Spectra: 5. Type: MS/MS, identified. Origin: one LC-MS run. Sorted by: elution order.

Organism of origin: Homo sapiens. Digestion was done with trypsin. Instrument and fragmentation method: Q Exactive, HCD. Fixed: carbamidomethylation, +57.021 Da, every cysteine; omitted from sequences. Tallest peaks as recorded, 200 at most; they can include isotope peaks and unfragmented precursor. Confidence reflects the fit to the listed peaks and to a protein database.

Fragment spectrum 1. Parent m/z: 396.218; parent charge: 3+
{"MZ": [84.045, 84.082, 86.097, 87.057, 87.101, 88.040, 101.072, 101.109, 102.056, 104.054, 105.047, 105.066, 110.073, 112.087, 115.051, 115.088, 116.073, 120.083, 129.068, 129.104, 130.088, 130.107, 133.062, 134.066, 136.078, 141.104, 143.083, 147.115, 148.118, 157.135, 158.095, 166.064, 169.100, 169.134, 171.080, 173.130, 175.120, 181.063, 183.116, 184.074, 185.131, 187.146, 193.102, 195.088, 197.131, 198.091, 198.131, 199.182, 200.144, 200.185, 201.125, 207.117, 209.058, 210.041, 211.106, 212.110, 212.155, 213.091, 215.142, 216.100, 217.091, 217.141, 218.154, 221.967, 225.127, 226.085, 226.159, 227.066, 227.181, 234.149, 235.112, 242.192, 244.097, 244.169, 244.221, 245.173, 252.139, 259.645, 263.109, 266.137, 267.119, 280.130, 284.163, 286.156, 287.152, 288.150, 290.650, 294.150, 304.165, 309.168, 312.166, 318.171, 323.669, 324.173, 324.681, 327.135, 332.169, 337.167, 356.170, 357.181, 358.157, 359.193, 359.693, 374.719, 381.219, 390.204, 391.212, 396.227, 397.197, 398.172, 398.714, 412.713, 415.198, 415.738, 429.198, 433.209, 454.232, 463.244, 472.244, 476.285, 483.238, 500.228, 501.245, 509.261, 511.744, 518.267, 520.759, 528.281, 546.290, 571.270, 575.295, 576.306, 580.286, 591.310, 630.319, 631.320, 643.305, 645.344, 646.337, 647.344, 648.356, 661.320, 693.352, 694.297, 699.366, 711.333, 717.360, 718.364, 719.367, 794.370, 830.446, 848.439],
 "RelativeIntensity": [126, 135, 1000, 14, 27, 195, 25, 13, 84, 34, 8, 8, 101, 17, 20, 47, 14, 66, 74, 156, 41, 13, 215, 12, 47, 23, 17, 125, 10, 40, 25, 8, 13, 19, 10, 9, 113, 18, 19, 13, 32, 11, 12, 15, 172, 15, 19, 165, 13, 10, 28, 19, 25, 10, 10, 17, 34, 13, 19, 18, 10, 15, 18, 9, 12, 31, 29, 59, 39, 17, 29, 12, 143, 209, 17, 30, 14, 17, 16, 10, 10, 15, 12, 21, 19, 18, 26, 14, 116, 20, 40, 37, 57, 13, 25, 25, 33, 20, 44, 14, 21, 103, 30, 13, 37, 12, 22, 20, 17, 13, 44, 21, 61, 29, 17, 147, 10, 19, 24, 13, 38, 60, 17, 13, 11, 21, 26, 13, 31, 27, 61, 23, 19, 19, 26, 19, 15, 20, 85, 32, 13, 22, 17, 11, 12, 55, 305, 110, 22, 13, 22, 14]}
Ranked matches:
1. DQLIAAGHYAK - almost certain
Theoretical neutral mass: 1185.6142 Da; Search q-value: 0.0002; Protein's organism: Homo sapiens; Precursor neutral mass: 1185.632 Da
Peak annotations: 84.045 -> imm Q-NH3 | 84.082 -> imm K-NH3 | 86.097 -> imm L/I | 87.101 -> imm L/I+i | 88.040 -> a(1) | 101.072 -> imm Q | 101.109 -> imm K | 110.073 -> imm H | 115.088 -> internal AA-CO | 129.104 -> y(1)-H2O | 130.088 -> y(1)-NH3 | 130.107 -> y(1)-H2O+i | 136.078 -> imm Y | 143.083 -> internal AA | 147.115 -> y(1) | 148.118 -> y(1)+i | 195.088 -> internal GH | 201.125 -> y(2)-NH3 | 216.100 -> a(2) | 218.154 -> y(2) | 226.085 -> b(2)-H2O | 227.066 -> b(2)-NH3 | 244.097 -> b(2) | 259.645 -> y(4)^2 | 288.150 -> y(5)^2 | 323.669 -> y(6)^2 | 324.173 -> y(6)^2+i | 357.181 -> b(3) | 359.193 -> y(7)^2 | 359.693 -> y(7)^2+i | 381.219 -> y(3) | 390.204 -> p-H2O^3 | 415.738 -> y(8)^2 | 501.245 -> y(4)-NH3 | 518.267 -> y(4) | 520.759 -> b(10)^2 | 575.295 -> y(5) | 646.337 -> y(6) | 647.344 -> y(6)+i | 717.360 -> y(7) | 718.364 -> y(7)+i | 719.367 -> y(7)+2i | 830.446 -> y(8)

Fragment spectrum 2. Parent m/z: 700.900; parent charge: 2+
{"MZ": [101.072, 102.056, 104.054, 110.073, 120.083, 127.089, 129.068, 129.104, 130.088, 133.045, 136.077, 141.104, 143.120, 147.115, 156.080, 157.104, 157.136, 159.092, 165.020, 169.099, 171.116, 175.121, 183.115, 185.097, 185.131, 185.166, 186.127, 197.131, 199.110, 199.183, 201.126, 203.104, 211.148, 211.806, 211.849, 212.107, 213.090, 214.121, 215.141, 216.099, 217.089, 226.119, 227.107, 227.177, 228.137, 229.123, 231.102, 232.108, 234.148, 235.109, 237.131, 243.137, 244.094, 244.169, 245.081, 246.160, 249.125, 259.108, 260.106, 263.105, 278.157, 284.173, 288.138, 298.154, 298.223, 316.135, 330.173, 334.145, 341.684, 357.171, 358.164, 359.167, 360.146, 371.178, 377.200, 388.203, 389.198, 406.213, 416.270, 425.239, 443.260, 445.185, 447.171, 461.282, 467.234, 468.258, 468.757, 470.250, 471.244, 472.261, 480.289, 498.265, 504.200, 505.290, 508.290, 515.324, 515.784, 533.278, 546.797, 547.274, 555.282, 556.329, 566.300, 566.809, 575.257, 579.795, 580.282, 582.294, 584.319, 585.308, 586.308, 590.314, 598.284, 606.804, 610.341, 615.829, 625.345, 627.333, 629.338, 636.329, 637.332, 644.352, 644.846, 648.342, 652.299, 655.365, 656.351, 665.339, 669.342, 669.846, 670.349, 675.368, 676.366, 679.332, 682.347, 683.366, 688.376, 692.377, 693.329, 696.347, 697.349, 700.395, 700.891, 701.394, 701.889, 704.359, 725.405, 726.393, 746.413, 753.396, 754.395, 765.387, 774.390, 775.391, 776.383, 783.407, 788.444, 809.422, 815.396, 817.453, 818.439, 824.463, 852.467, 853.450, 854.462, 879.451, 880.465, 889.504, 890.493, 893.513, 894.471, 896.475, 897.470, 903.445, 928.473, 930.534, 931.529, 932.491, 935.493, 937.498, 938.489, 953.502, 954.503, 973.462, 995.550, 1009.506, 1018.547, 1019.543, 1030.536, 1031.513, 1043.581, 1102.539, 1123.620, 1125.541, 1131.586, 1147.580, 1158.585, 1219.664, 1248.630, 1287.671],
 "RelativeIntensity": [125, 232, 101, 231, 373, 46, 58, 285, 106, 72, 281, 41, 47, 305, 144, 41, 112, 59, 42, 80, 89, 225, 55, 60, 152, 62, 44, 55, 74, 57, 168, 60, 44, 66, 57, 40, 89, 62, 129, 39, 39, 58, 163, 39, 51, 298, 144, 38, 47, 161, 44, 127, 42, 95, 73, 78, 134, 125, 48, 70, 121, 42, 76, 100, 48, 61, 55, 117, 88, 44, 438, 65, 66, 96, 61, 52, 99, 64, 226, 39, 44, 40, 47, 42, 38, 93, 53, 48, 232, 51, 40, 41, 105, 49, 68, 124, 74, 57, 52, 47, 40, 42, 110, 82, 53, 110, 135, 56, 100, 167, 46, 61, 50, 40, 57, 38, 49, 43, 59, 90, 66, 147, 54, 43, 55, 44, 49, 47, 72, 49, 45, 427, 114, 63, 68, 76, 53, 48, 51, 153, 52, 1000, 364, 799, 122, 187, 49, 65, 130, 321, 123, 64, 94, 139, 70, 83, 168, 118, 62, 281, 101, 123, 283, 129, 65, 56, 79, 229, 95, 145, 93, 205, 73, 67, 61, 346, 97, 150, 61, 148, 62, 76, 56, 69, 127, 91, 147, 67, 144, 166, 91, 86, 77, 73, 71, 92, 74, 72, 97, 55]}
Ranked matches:
1. IGVTHFQLVQMK - highly likely
Theoretical neutral mass: 1399.7646 Da; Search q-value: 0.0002; Protein's organism: Homo sapiens; Precursor neutral mass: 1399.785 Da
Peak annotations: 101.072 -> imm Q | 104.054 -> imm M | 110.073 -> imm H | 120.083 -> imm F | 130.088 -> y(1)-NH3 | 143.120 -> a(2) | 147.115 -> y(1) | 171.116 -> b(2) | 278.157 -> y(2) | 406.213 -> y(3) | 480.289 -> a(5) | 508.290 -> b(5) | 515.784 -> y(8)^2 | 566.300 -> y(9)^2 | 615.829 -> y(10)^2 | 644.352 -> y(11)^2 | 655.365 -> b(6) | 692.377 -> p-NH3^2 | 700.891 -> p^2 | 746.413 -> y(6) | 765.387 -> b(7)-H2O | 783.407 -> b(7) | 879.451 -> b(8)-NH3 | 995.550 -> b(9) | 1030.536 -> y(8) | 1123.620 -> b(10) | 1131.586 -> y(9) | 1287.671 -> y(11)

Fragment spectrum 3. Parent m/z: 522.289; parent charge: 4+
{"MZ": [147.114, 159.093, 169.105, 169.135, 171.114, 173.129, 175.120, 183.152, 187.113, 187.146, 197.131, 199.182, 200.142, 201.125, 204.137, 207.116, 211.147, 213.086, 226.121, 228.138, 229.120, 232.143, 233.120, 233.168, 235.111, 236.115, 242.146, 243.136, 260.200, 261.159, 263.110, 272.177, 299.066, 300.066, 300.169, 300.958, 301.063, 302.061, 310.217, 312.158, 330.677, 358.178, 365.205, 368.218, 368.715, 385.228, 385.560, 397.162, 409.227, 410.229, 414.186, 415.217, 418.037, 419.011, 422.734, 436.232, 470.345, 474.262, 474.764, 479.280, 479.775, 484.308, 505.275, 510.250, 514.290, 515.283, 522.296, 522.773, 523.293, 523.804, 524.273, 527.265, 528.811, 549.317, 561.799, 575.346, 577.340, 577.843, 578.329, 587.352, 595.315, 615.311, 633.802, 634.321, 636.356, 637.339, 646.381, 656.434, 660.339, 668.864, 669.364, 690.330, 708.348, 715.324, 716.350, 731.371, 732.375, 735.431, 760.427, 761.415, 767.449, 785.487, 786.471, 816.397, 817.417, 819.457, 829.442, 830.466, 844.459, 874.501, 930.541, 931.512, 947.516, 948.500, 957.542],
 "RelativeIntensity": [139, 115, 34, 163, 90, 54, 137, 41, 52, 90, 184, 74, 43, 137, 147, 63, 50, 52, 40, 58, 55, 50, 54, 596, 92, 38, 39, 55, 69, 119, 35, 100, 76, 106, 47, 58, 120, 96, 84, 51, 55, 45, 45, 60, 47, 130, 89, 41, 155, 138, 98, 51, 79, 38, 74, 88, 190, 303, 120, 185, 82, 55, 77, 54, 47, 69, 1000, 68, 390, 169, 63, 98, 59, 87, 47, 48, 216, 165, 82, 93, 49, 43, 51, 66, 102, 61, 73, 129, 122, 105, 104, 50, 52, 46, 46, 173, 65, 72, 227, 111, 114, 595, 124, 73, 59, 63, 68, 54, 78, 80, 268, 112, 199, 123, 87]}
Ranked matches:
1. NPMALYGSVPVLLAHNPHR - almost certain
Theoretical neutral mass: 2085.0942 Da; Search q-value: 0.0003; Protein's organism: Homo sapiens; Precursor neutral mass: 2085.127 Da
Peak annotations: 175.120 -> y(1) | 330.677 -> y(5)^2 | 385.228 -> y(10)^3 | 385.560 -> y(10)^3+i | 397.162 -> b(4)-NH3 | 409.227 -> y(3) | 414.186 -> b(4) | 422.734 -> y(7)^2 | 479.280 -> y(8)^2 | 510.250 -> b(5)-NH3 | 527.265 -> b(5) | 528.811 -> y(9)^2 | 577.340 -> y(10)^2 | 577.843 -> y(10)^2+i | 660.339 -> y(5) | 690.330 -> b(6) | 731.371 -> y(6) | 732.375 -> y(6)+i | 844.459 -> y(7) | 947.516 -> b(18)-H2O^2 | 957.542 -> y(8)

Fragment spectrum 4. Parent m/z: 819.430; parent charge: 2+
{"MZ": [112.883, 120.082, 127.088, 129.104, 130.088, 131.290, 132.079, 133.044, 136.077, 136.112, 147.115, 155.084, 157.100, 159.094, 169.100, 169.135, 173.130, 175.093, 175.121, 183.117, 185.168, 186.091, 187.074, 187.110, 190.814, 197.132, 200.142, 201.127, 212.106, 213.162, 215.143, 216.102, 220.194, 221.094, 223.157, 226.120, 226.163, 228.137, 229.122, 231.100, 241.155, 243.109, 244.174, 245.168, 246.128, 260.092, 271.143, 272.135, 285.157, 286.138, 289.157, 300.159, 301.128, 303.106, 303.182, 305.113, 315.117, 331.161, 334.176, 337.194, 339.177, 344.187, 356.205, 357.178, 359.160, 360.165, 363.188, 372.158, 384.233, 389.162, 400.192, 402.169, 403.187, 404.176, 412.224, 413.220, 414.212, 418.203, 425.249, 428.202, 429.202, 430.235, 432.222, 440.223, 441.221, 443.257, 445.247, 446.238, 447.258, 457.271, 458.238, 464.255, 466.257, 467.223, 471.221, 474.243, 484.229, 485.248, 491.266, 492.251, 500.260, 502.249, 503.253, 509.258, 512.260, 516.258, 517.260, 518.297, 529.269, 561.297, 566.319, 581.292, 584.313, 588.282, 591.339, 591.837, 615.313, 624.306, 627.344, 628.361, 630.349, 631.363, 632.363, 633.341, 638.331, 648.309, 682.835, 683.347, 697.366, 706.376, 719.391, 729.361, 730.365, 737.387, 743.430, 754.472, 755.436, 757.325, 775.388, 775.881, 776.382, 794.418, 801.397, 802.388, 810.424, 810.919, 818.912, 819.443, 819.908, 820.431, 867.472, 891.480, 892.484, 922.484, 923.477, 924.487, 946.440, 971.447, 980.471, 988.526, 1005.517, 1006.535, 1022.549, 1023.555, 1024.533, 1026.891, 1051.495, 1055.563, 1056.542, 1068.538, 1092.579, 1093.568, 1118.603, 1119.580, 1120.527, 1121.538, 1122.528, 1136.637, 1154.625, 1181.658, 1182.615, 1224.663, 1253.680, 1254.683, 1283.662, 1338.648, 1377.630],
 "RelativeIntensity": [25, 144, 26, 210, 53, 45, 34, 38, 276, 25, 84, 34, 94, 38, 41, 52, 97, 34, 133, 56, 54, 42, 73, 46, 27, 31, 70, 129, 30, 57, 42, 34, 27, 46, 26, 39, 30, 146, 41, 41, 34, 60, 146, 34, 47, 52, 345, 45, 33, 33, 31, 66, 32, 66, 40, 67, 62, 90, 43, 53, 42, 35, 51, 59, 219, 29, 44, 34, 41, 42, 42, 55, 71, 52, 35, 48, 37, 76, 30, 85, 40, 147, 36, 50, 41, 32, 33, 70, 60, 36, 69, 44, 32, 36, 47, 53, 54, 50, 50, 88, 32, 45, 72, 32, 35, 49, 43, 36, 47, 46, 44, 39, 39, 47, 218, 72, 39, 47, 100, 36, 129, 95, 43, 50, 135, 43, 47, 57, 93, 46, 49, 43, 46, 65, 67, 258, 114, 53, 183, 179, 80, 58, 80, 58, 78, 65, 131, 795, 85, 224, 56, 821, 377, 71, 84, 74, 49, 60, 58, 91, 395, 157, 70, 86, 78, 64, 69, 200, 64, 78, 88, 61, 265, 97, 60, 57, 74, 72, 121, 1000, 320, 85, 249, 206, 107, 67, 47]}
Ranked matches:
1. GELGYLNPGVFTQSR - almost certain
Theoretical neutral mass: 1636.8209 Da; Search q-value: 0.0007; Protein's organism: Homo sapiens; Precursor neutral mass: 1636.845 Da
Peak annotations: 120.082 -> imm F | 136.077 -> imm Y | 175.121 -> y(1) | 187.074 -> b(2) | 300.159 -> b(3) | 334.176 -> internal LGY | 357.178 -> b(4) | 446.238 -> y(8)^2 | 474.243 -> y(4)-NH3 | 491.266 -> y(4) | 503.253 -> y(9)^2 | 615.313 -> b(6)-H2O | 633.341 -> b(6) | 638.331 -> y(5) | 719.391 -> y(6)-H2O | 729.361 -> b(7)-H2O | 737.387 -> y(6) | 794.418 -> y(7) | 810.424 -> p-H2O^2 | 810.919 -> p-H2O^2+i | 891.480 -> y(8) | 892.484 -> y(8)+i | 1005.517 -> y(9) | 1118.603 -> y(10)

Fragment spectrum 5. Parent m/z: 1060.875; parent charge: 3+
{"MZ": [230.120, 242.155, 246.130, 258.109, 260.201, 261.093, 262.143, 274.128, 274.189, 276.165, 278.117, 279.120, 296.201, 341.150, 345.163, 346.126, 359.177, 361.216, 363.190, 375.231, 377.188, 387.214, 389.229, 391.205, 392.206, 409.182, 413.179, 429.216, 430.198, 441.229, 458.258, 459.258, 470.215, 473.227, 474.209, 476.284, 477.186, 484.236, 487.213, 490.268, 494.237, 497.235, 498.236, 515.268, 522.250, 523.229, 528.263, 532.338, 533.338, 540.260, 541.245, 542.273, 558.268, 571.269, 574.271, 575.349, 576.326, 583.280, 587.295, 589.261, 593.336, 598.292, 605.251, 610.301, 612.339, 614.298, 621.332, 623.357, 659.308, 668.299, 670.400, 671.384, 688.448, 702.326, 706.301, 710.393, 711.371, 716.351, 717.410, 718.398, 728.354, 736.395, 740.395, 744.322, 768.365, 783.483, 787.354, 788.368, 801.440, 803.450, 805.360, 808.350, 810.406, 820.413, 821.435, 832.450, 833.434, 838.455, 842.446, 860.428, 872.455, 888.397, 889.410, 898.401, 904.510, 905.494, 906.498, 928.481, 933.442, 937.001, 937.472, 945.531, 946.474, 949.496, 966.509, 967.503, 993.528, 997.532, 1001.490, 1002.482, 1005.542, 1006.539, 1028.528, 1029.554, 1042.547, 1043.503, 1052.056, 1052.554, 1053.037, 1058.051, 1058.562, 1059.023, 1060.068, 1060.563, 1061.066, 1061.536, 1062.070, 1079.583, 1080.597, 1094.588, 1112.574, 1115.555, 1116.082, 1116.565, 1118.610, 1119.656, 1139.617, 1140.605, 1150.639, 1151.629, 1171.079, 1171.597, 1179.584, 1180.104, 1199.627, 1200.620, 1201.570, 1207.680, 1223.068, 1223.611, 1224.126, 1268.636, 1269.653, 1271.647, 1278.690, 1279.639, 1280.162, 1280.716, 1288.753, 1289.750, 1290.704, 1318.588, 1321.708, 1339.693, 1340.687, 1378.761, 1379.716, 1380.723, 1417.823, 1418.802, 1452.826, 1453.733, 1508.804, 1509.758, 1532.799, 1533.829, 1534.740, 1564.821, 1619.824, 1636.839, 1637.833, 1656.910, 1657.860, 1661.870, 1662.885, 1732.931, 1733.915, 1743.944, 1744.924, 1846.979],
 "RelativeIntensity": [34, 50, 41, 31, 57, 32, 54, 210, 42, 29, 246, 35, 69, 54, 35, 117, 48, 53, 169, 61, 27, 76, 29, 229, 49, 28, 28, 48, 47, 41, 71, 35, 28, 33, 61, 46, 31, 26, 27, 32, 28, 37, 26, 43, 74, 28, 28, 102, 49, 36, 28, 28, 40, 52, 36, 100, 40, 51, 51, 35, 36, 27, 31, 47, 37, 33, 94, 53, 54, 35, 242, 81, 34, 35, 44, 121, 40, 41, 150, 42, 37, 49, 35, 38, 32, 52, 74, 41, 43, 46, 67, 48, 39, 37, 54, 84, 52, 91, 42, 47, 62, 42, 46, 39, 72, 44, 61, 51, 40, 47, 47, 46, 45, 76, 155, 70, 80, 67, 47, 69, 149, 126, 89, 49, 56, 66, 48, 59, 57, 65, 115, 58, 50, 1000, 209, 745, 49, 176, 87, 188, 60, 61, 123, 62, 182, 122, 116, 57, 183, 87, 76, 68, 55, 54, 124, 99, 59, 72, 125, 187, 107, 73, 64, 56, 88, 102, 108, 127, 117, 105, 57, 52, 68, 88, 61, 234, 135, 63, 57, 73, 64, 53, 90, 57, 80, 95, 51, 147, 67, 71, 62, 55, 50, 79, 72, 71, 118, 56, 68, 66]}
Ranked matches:
1. YNLMVLSQDGSVQSGFLAEGHLDGQPFLR picked at isotope +2 - highly likely
Theoretical neutral mass: 3177.5553 Da; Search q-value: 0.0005; Protein's organism: Homo sapiens; Precursor neutral mass: 3179.603 Da (M+2 peak)
Peak annotations: 261.093 -> b(2)-NH3 | 278.117 -> b(2) | 279.120 -> b(2)+i | 391.205 -> b(3) | 392.206 -> b(3)+i | 522.250 -> b(4) | 532.338 -> y(4) | 533.338 -> y(4)+i | 717.410 -> y(6) | 820.413 -> y(15)-NH3^2 | 821.435 -> b(7) | 832.450 -> y(7) | 872.455 -> y(16)^2 | 945.531 -> y(8) | 949.496 -> b(8) | 1029.554 -> y(19)^2 | 1058.051 -> y(20)^2 | 1115.555 -> y(21)^2 | 1139.617 -> y(10) | 1171.079 -> y(22)-NH3^2 | 1179.584 -> y(22)^2 | 1223.068 -> b(23)-NH3^2 | 1268.636 -> y(11) | 1279.639 -> y(24)^2 | 1339.693 -> y(12) | 1340.687 -> y(12)+i